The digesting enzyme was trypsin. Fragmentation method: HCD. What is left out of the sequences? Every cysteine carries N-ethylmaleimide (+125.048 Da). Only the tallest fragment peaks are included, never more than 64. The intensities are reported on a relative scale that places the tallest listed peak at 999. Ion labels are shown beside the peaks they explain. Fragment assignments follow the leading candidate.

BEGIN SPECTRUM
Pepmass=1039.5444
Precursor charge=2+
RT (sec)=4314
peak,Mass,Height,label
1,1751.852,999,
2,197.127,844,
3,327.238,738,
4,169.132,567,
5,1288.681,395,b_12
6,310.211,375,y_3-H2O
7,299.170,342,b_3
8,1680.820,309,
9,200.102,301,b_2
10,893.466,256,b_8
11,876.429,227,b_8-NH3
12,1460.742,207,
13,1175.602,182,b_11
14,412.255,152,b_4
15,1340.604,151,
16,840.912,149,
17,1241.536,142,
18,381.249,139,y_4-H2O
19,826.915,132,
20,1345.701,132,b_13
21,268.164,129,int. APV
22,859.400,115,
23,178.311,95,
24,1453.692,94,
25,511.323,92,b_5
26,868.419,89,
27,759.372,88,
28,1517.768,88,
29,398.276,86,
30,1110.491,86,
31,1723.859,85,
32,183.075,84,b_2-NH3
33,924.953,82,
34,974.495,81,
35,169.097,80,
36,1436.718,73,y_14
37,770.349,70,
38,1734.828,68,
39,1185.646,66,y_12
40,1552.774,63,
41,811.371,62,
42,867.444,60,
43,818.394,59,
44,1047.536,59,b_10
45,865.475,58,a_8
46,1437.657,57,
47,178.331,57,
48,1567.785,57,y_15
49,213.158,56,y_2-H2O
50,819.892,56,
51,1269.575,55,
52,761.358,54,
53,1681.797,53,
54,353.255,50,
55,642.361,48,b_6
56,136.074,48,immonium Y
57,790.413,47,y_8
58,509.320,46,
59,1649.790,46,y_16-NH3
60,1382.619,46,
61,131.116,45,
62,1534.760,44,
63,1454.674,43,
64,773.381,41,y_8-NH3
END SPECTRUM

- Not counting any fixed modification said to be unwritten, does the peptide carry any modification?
  No.

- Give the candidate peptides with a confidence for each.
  {"AQVIVMNHPGQIGNGYAPVL": 0.99}

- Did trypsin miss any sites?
  No.

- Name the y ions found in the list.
  y8, y12, y14 and y15.

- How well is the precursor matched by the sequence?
  A theoretical m/z of 1039.5462 puts the error at -1.7 ppm.